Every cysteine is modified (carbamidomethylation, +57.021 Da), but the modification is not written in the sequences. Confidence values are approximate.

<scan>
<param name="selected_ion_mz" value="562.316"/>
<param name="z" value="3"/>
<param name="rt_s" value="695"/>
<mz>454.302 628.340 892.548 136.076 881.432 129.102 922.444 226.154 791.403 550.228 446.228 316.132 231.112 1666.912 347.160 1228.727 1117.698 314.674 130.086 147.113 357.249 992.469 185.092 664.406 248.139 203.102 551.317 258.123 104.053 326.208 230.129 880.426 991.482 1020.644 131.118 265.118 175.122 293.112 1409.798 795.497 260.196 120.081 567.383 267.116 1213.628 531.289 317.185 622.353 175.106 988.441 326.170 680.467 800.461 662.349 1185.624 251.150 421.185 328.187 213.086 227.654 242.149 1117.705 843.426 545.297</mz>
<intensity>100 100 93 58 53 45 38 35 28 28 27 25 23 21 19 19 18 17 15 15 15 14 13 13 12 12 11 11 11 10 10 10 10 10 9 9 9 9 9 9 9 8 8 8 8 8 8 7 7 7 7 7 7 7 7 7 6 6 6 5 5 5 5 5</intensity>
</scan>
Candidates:
1. QFYEPKPDLLPPLK (0.99)
Modifications: none | Theoretical neutral mass: 1683.9236 Da | Cleavages seen: 11 of 13 | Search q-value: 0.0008 | Stretches of unproven order: Q1-F2, Y3-E4
Assigned peaks: 120.081 (immonium F), 129.102 (y1-H2O), 130.086 (y1-NH3), 136.076 (immonium Y), 147.113 (y1), 185.092 (int(PD-CO)), 213.086 (int(PD)), 226.154 (int(PK)), 227.654 (y4++), 248.139 (a2), 258.123 (b2-H2O), 260.196 (y2), 265.118 (int(YE-CO)), 293.112 (int(YE)), 326.170 (int(PDL)), 357.249 (y3), 421.185 (b3-H2O), 454.302 (y4), 550.228 (b4-H2O), 551.317 (int(PKPDL)), 567.383 (y5), 680.467 (y6), 795.497 (y7), 892.548 (y8), 988.441 (b8-NH3), 1020.644 (y9), 1117.698 (y10), 1213.628 (b10-H2O), 1228.727 (y11-H2O), 1409.798 (y12)

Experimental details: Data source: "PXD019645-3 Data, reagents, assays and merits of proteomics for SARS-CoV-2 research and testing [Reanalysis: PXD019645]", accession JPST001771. Recorded for this sample: material: cells. The sample was digested using trypsin. Acquisition was done on Orbitrap Fusion Lumos.